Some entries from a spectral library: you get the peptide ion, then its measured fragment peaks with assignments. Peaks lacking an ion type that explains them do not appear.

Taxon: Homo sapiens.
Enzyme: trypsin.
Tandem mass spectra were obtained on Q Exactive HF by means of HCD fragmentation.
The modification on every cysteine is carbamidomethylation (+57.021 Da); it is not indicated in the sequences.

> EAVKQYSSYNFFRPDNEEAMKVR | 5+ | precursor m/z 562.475
<746.379, 1.000> [y12²⁺]
<819.908, 0.951> [y13²⁺]
<876.930, 0.892> [y14²⁺]
<604.359, 0.636> [y5]
<701.356, 0.488> [b6-H2O]
<538.293, 0.485> [b5-H2O]
<584.955, 0.402> [y14³⁺]
<733.401, 0.389> [y6]
<594.792, 0.366> [y10²⁺]
<672.834, 0.343> [y11²⁺]
<533.324, 0.335> [y4]
<546.939, 0.310> [y13³⁺]
<868.414, 0.286> [y14-NH3²⁺]
<497.916, 0.243> [y12³⁺]
<668.314, 0.230> [y16³⁺]
<639.306, 0.210> [y15³⁺]
<410.239, 0.208> [b4-H2O]
<811.389, 0.176> [y13-NH3²⁺]
<402.284, 0.172> [y3]
<282.145, 0.142> [b3-H2O]
<367.204, 0.133> [y6²⁺]
<274.187, 0.131> [y2]
<302.682, 0.128> [y5²⁺]
Est. probability: 99%

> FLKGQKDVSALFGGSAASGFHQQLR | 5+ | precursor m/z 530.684
<522.272, 1.000> [y9²⁺]
<486.755, 0.726> [y8²⁺]
<233.165, 0.525> [a2]
<972.504, 0.492> [y8]
<681.377, 0.484> [y5]
<557.796, 0.466> [y10²⁺]
<658.333, 0.449> [y13²⁺]
<537.802, 0.410> [b10²⁺]
<544.322, 0.374> [y4]
<594.345, 0.371> [b11²⁺]
<649.326, 0.365> [y13-H2O²⁺]
<341.192, 0.319> [y5²⁺]
<443.237, 0.273> [y7²⁺]
<885.462, 0.270> [y7]
<601.312, 0.236> [y11²⁺]
<629.813, 0.215> [y12²⁺]
<1043.545, 0.200> [y9]
<202.081, 0.169> [GGS internal]
<585.343, 0.168> [b11-H2O²⁺]
<585.830, 0.157> [b11-NH3²⁺]
<184.072, 0.140> [GGS-H2O internal]
<1074.580, 0.139> [b10]
<261.159, 0.125> [b2]
<205.098, 0.122> [FG internal]
<288.203, 0.115> [y2]
<478.249, 0.114> [y8-NH3²⁺]
<187.110, 0.086> [VS internal]
<230.116, 0.083> [SAA internal]
Est. probability: 99%